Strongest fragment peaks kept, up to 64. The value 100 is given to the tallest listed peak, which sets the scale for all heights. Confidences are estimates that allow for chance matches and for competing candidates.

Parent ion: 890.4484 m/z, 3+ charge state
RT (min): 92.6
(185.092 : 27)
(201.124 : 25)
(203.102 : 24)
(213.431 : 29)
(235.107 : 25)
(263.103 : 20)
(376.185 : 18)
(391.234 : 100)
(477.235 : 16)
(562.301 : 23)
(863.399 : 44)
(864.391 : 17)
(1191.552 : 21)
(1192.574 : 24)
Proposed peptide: TTIDFITATKGDTISLQGEDGNPFK (prob. 0.60)
Explained peaks: 391.234: y3 | 863.399: y8 | 185.092: b2-H2O | 201.124: int IS | 235.107: int DF-CO | 203.102: b2 | 562.301: y5 | 1191.552: y11 | 263.103: int DF | 376.185: int IDF | 477.235: int TIDF

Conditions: The sample analysed here came from Microbacterium sp. LEw-1055. Experimental condition: strain: Viu22. Cleaved with trypsin. The mass spectrometer was Q Exactive HF.